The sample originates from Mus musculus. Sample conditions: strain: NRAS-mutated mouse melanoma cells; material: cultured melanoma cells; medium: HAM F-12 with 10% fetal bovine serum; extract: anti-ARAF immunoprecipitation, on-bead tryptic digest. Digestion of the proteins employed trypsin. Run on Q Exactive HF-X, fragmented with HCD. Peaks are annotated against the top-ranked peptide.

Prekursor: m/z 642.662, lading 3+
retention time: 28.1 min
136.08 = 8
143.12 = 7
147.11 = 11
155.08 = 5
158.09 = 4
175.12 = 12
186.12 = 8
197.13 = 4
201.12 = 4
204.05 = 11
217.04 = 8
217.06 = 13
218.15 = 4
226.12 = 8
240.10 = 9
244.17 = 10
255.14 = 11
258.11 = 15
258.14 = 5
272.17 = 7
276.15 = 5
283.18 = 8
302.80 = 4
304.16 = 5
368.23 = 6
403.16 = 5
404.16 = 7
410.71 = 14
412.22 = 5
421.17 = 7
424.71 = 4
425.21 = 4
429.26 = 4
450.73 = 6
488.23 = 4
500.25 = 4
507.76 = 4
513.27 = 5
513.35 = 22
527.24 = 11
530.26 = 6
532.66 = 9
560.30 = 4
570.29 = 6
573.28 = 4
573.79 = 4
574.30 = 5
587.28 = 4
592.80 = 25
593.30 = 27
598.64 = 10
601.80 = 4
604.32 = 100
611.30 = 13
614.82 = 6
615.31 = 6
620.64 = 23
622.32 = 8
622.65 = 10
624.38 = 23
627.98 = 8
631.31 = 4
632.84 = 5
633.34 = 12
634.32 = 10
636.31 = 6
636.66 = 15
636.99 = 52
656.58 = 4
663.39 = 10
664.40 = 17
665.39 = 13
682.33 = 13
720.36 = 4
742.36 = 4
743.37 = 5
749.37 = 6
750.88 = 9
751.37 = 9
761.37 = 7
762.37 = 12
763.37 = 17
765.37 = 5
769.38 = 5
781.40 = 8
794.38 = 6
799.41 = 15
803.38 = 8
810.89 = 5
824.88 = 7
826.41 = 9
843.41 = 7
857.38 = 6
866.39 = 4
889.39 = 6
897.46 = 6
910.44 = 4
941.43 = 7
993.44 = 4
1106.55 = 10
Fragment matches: 175.12 [y_1], 611.30 [y_6], 682.33 [y_7], 781.40 [y_8], 910.44 [y_9], 1106.55 [y_11], 799.41 [y_15^2], 604.32 [y_17^3], 410.71 [b_7^2], 573.28 [b_10^2], 750.88 [b_14^2], 158.09 [y_1-NH3], 897.46 [y_17-NH3^2], 803.38 [b_7-NH3], 450.73 [b_8-NH3^2], 500.25 [b_9-NH3^2], 742.36 [b_14-NH3^2], 810.89 [b_15-NH3^2], 636.66 [precursor-H2O^3], 636.99 [precursor-NH3^3]
Best hit: DGRTSFRPVEVAGQHGGR [90%]
Formula: C80H128N30O26 | Monoisotopic mass: 1924.9616 Da | Bonds covered: 9 of 17 | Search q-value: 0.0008 | Protein: Protein CASC3 (Casc3, Q8K3W3) | Precursor neutral mass: 1924.964 Da | Residues the ladder does not order: G2-R3, T4-R7, P8-V9, G13-Q14, H15-G17